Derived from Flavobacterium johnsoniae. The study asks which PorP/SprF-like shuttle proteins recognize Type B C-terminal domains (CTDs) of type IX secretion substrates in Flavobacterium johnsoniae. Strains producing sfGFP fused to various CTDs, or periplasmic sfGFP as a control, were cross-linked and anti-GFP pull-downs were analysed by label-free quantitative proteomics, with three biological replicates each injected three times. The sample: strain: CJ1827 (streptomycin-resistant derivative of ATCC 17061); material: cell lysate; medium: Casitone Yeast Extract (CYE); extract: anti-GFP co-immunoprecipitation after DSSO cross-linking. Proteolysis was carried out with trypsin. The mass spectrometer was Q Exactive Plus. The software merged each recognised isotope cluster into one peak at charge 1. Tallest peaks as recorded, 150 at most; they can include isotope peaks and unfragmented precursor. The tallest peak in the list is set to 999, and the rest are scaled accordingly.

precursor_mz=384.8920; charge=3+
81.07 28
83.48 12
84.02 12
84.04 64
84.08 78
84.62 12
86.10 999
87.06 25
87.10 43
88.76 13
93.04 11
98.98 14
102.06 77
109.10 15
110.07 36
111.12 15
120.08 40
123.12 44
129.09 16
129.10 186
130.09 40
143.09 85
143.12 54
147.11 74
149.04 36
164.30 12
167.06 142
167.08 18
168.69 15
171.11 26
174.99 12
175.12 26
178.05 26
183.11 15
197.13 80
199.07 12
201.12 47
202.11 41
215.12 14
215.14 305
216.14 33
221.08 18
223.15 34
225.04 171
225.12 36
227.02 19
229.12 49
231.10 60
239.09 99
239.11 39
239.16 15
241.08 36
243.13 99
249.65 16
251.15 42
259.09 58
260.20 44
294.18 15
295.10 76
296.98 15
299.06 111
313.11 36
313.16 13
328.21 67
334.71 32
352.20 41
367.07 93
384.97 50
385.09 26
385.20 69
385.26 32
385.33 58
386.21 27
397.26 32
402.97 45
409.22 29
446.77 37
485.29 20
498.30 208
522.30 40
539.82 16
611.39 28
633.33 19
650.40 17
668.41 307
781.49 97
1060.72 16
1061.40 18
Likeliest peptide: LEELGLTHIK
Certainty: very strong
Mods: none
Calculated monoisotopic mass: 1151.6550 Da
Precursor mass error: -0.7 ppm
Bonds covered: 8 of 9
Protein's organism: Flavobacterium johnsoniae
Order taken from the database: L1-E2
Ions assigned:
m/z 84.04: immonium E-H2O
m/z 84.08: immonium K-NH3
m/z 86.10: immonium L/I
m/z 87.10: immonium L/I isotope
m/z 102.06: immonium E
m/z 110.07: immonium H
m/z 129.10: y1-H2O
m/z 130.09: y1-NH3
m/z 143.12: int. LG-CO
m/z 147.11: y1
m/z 171.11: int. LG
m/z 215.14: a2
m/z 216.14: a2 isotope
m/z 223.15: int. HI-CO
m/z 225.12: b2-H2O
m/z 231.10: int. EE-CO
m/z 239.11: int. TH
m/z 241.08: int. EE-H2O
m/z 243.13: b2
m/z 249.65: y4 2+
m/z 251.15: int. HI
m/z 259.09: int. EE
m/z 260.20: y2
m/z 334.71: y6 2+
m/z 352.20: int. LTH
m/z 397.26: y3
m/z 409.22: int. GLTH
m/z 446.77: y8-H2O 2+
m/z 498.30: y4
m/z 611.39: y5
m/z 650.40: y6-H2O
m/z 668.41: y6
m/z 781.49: y7